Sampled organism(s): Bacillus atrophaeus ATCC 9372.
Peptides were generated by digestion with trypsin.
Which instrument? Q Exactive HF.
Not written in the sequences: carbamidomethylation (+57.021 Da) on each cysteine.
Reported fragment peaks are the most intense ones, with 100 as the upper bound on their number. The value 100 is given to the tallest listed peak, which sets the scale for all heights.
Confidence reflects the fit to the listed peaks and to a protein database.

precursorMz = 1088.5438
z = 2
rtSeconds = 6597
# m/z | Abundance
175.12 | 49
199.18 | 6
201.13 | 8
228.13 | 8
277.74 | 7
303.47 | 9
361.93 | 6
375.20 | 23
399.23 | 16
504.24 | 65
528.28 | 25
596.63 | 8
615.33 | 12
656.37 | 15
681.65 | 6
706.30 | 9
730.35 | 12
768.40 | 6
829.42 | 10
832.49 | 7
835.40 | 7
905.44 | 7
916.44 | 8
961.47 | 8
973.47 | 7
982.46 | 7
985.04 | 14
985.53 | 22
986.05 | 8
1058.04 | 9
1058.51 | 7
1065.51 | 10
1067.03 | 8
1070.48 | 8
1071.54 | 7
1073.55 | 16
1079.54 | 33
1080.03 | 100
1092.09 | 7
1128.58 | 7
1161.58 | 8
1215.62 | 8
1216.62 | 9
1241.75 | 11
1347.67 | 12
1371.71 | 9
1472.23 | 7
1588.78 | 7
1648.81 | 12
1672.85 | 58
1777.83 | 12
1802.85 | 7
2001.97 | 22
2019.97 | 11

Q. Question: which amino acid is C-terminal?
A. Arginine (R).

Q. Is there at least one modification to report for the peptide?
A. None to report.

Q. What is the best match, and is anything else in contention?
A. RIEEMAVSVLSGVVSDEAER
Posterior probability: 90%

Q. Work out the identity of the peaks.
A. 175.12 -> y1 | 375.20 -> y3 | 504.24 -> y4 | 706.30 -> y6 | 961.47 -> y9 | 1161.58 -> y11 | 1347.67 -> y13 | 1648.81 -> y16 | 2019.97 -> y19 | 399.23 -> b3 | 528.28 -> b4 | 730.35 -> b6 | 829.42 -> b7 | 916.44 -> b8 | 1215.62 -> b11 | 1371.71 -> b13 | 1672.85 -> b16 | 2001.97 -> b19 | 1079.54 -> parent-H2O++ | 1080.03 -> parent-NH3++ | 1216.62 -> b11 isotope

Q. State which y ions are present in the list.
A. y1, y3, y4, y6, y9, y11, y13, y16 and y19.